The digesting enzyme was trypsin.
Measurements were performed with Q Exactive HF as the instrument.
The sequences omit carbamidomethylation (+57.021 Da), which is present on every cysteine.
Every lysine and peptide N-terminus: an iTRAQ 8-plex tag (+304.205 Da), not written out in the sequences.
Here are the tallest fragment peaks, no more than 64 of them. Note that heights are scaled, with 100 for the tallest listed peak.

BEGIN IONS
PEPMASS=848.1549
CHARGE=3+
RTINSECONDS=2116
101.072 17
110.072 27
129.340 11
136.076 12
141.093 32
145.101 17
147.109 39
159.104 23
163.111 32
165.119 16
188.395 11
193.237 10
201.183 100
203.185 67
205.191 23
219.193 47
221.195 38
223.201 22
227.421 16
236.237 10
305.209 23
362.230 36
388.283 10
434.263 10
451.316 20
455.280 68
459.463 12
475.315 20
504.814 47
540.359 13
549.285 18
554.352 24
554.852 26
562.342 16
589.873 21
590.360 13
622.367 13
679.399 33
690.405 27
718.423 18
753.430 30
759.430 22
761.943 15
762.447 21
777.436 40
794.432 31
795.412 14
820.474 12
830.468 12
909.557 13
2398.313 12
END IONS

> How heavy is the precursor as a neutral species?
Applying (m/z − 1.00728) × 3 yields 2541.443 Da.

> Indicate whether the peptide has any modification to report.
Modifications to report: none.

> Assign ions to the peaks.
455.280 (b3++), 504.814 (b4++), 362.230 (b1), 679.399 (y4), 794.432 (y5), 753.430 (b9-NH3++), 554.852 (b5++ isotope), 554.352 (b5++), 305.209 (tag ion), 589.873 (b6++), 762.447 (b9++ isotope), 451.316 (y1), 718.423 (b8++), 101.072 (immonium Q), 761.943 (b9++), 909.557 (b3)

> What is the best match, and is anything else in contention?
GKDVVAQESLLDGGNK (99%)

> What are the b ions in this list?
b1, b3, b4, b5, b6, b8 and b9.

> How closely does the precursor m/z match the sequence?
Calculated m/z 848.1583 implies an error of -4.0 ppm.